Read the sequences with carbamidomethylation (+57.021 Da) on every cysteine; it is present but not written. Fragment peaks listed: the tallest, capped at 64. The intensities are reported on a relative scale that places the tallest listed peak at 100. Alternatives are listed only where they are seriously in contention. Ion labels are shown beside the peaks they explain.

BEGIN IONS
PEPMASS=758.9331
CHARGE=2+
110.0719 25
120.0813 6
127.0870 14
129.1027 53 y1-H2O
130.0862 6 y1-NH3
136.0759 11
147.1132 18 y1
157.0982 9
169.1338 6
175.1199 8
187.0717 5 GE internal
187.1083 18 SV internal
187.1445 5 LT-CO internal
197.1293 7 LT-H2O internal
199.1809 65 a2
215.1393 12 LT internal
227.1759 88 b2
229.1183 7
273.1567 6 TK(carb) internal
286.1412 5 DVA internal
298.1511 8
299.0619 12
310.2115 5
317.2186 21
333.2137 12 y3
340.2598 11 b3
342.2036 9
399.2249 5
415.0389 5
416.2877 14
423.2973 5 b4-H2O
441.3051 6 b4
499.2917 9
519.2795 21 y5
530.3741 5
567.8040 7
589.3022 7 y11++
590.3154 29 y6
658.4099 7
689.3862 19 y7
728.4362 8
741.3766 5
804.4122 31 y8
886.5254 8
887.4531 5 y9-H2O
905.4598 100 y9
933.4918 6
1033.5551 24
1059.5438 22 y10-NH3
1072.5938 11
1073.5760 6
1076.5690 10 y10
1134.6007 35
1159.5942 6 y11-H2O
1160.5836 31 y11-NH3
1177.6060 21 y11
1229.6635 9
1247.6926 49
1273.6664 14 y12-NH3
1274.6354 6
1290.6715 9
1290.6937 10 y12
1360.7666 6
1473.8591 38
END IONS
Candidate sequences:
1) ILLTK(carb)TDVAGESVK (prob. 0.90)
Chemical formula: C66H117N17O23
Monoisotopic mass: 1515.8508 Da
Error: +0.5 ppm
Explained intensity: 61%
Bonds covered: 10 of 13
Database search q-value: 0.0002
Protein: GTPase (yjiA, A0A7H8U9A2)
Position in protein: 155-168

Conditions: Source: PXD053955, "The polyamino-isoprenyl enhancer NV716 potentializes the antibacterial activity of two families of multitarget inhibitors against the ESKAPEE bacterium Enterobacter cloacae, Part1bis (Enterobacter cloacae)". The sample derives from Enterobacter cloacae. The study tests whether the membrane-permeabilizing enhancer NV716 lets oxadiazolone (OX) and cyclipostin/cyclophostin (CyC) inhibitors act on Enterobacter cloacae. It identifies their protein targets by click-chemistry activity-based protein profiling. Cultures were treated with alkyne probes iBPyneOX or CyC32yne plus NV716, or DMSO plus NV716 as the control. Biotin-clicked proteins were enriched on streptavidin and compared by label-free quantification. Protein cleavage by trypsin. The experiment used Q Exactive Plus as its mass spectrometer. Fragment m/z values are singly charged equivalents where a charge could be assigned, and as recorded otherwise.